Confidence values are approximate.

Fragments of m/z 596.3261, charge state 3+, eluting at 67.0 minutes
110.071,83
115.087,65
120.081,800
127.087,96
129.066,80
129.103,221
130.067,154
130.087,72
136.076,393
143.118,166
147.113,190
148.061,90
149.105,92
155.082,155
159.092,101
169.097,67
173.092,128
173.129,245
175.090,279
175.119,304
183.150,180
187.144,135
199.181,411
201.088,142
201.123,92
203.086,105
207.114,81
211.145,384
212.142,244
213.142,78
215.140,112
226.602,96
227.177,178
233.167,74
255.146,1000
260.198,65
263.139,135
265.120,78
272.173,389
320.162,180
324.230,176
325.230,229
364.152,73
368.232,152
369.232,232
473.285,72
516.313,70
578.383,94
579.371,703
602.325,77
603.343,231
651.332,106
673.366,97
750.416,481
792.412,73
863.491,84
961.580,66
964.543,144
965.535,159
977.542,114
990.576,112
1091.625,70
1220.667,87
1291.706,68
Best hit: GPGAGAQVTAGGIFSDILR, probability 90%
Mods: none; Elemental formula: C78H127N23O25; Theoretical neutral mass: 1785.9373 Da; Explained intensity: 21%; Bond coverage: 7 of 18; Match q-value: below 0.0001; Measured neutral mass: 1785.956 Da
Interpreted peaks: 175.12 [y1], 516.31 [y4], 603.34 [y5], 750.42 [y6], 863.49 [y7], 977.54 [y9], 155.08 [b2], 792.41 [b10-H2O], 127.09 [a2], 120.08 [imm. F]

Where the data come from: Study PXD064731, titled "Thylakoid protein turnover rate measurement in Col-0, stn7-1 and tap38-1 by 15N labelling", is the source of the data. Organism: Arabidopsis thaliana. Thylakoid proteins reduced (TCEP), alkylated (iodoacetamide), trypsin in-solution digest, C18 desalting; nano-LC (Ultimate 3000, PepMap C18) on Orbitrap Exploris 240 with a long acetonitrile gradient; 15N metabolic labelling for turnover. Recorded for this sample: strain: Col-0; genotype: wild type; treatment: 15N metabolic labelling. The proteins had been digested by trypsin. The instrument was Orbitrap Exploris 240, and the fragmentation method was HCD.